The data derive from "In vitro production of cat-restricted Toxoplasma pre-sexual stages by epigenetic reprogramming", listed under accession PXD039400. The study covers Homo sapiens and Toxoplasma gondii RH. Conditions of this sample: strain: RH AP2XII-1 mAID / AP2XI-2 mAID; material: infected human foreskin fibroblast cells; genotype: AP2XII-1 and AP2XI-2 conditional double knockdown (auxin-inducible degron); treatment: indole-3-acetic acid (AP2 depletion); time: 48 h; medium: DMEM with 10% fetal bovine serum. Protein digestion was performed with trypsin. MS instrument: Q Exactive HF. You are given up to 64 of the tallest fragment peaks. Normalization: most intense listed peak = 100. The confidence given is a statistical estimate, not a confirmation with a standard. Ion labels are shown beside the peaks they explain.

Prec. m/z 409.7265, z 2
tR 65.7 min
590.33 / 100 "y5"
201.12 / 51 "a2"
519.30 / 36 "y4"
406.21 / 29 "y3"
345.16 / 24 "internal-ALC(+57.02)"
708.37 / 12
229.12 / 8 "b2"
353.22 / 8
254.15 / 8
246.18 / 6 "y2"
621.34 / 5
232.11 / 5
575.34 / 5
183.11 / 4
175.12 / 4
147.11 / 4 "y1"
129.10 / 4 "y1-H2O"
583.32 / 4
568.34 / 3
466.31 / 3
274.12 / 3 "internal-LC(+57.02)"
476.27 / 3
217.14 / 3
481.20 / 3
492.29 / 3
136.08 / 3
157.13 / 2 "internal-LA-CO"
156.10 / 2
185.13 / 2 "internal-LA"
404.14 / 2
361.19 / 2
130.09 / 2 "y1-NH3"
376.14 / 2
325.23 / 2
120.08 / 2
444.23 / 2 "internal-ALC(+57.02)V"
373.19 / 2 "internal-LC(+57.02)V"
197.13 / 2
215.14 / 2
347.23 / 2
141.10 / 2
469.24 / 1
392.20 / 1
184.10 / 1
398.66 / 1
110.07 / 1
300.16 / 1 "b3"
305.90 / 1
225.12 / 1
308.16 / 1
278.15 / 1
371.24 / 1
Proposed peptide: DLALC(+57.02)VK
Reliability: very strong
Other contenders: n/a
Chemical formula: C35H63N9O11S; Calculated mass: 817.4368 Da; Mass error: +2.0 ppm; Explained intensity: 72%; Backbone bonds with an ion: 5 of 6; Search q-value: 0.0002